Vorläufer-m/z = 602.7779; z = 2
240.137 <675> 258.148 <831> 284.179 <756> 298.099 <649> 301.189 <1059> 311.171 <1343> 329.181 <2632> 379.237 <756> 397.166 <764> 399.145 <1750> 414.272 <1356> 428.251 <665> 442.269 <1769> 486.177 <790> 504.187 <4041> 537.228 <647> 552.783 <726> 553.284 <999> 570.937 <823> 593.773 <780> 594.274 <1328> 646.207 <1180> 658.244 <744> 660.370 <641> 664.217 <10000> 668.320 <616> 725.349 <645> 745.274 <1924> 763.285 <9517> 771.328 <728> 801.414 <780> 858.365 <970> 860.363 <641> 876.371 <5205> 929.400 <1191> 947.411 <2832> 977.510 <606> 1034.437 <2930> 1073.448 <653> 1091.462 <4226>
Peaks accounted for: 240.14 (b3-H2O); 258.15 (b3); 298.10 (C[Carbamidomethyl]H internal); 301.19 (a4); 311.17 (b4-H2O); 329.18 (b4); 397.17 (VC[Carbamidomethyl]H internal); 399.15 (C[Carbamidomethyl]HT internal); 414.27 (a5); 442.27 (b5); 486.18 (y4-H2O); 504.19 (y4); 537.23 (y10-H2O++); 593.77 (precursor-H2O++); 646.21 (y5-H2O); 664.22 (y5); 745.27 (y6-H2O); 763.29 (y6); 858.37 (y7-H2O); 876.37 (y7); 929.40 (y8-H2O); 947.41 (y8); 1034.44 (y9); 1073.45 (y10-H2O); 1091.46 (y10)
Possible sequences:
1. LGSALVC[Carbamidomethyl]HTC[Carbamidomethyl]S | 99%
Mods: carbamidomethylation on C7 and carbamidomethylation on C10
Precursor error: +3.0 ppm
Share of listed intensity explained: 84%
Stretches of unproven order: H8-S11

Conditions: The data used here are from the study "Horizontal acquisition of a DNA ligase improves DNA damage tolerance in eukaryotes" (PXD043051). In terms of species, the sample is from Adineta vaga. The sample: material: whole animal soluble protein extract. Cleavage enzyme: trypsin. Data were collected on timsTOF Pro.